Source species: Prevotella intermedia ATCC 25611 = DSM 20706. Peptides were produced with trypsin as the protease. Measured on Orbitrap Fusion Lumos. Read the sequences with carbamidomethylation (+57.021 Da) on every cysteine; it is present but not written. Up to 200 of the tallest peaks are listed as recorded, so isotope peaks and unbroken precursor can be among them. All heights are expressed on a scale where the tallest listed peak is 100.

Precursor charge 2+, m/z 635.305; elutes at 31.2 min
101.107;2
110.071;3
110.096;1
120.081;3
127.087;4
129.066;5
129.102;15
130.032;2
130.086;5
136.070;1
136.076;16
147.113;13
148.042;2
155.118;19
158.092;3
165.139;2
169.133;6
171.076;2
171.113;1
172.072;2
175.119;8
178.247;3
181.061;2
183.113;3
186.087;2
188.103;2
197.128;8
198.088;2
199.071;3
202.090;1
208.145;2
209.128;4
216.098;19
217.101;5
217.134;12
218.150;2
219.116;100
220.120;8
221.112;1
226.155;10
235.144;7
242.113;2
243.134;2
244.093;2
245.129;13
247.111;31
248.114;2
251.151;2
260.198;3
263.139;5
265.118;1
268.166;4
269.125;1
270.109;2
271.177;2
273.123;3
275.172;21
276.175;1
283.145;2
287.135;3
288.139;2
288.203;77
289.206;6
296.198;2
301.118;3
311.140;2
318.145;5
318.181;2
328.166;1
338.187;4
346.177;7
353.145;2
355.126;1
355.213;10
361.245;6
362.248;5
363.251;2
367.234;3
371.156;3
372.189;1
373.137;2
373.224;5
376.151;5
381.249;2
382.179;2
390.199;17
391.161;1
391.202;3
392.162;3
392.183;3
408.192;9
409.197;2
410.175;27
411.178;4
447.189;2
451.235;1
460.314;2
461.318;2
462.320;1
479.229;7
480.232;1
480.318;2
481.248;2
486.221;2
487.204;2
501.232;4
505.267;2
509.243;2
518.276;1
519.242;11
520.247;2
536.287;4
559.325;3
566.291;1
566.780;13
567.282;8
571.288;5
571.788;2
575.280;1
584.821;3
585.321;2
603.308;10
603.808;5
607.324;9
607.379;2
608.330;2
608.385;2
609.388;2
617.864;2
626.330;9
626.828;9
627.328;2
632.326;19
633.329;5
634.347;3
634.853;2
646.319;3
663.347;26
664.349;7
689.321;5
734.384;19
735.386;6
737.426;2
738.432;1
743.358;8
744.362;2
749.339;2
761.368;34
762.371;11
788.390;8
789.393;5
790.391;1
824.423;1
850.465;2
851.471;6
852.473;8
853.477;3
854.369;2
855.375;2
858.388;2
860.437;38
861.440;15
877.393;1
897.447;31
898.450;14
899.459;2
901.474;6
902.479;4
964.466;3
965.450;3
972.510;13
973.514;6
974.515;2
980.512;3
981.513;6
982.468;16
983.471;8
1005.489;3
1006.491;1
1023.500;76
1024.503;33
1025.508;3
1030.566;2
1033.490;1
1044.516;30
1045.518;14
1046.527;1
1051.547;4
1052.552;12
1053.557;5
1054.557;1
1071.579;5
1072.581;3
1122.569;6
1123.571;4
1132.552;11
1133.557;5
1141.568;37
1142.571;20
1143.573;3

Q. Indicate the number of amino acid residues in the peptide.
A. 11 amino acid residues.

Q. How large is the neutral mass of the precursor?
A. (m/z − 1.00728) × 2 = 1268.595 Da.

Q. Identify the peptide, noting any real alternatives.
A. M[Oxidation]VYVELEDGAK
Probability correct: 99%
Also possible: n/a

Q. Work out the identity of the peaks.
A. Imm-K (101.107); y1-H2O (129.102); y1-NH3 (130.086); Imm-Y (136.076); y1 (147.113); b2-CH4SO (183.113); y2 (218.150); a2 (219.116); a2 isotope (220.120); internal DGA (244.093); b2 (247.111); b2 isotope (248.114); y3 (275.172); y3 isotope (276.175); b3-CH4SO (346.177); y4-H2O (372.189); internal EDGA (373.137); a3 (382.179); y4 (390.199); y4 isotope (391.202); b3-H2O (392.162); internal YVE (392.183); b3 (410.175); b3 isotope (411.178); a4 (481.248); internal ELED (487.204); y5-H2O (501.232); internal YVEL (505.267); b4 (509.243); y5 (519.242); y5 isotope (520.247); precursor-CH4SO++ (603.308); precursor-CH4SO++ isotope (603.808); y6 (632.326); y6 isotope (633.329); y7-H2O (743.358); y7-H2O isotope (744.362); y7 (761.368); y7 isotope (762.371); y8 (860.437); y8 isotope (861.440); y9-H2O (1005.489); y9-H2O isotope (1006.491); y9 (1023.500); y9 isotope (1024.503); y9 2nd isotope (1025.508); y10 (1122.569); y10 isotope (1123.571)
Probably co-isolated: KPFYAPYDIR [z=2] - y1 (175.119); b2 (226.155); y2 (288.203); b3 (373.224); b4 (536.287); y4 (566.291); b5 (607.324); y5 (663.347); y6 (734.384); y7 (897.447); b8 (982.468); y8 (1044.516); y9 (1141.568)